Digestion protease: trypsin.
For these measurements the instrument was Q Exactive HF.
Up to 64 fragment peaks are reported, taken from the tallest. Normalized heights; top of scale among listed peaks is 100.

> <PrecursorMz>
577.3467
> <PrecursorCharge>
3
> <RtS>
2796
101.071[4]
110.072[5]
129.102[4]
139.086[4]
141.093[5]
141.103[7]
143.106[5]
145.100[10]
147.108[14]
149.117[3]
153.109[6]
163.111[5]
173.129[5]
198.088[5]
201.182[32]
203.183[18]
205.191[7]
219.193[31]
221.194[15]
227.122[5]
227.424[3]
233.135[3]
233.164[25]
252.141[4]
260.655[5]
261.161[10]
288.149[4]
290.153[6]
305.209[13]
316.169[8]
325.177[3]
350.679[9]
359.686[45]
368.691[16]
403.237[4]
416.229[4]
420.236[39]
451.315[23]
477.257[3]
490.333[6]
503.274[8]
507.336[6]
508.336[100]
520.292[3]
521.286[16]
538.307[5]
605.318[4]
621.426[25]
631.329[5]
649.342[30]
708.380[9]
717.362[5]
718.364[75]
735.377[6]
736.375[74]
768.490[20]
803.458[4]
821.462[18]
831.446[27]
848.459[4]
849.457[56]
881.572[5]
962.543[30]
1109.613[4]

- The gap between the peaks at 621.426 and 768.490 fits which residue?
  The residue mass of phenylalanine (F) is 147.068, which matches the gap of 147.064.

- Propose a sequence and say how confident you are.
    [+304.2054]-DTQSIIFLGK[+304.2054] - 0.99

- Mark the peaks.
  y1 (451.315), y2 (508.336), y3 (621.426), y4 (768.490), y5 (881.572), b1 (420.236), b2 (521.286), b3 (649.342), b4 (736.375), b5 (849.457), b6 (962.543), b7 (1109.613), b2-H2O (503.274), b3-H2O (631.329), b4-H2O (718.364), b5-H2O (831.446), a4 (708.380), a5 (821.462), internal IF-CO (233.164), internal IF (261.161), imm. Q (101.071), tag ion (305.209)

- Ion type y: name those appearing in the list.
  y1, y2, y3, y4 and y5.

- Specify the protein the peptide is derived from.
  Serpin domain-containing protein (LOC102174166, A0A452EWZ3), residues 484 to 493; it is shared, with other genes numbering 5.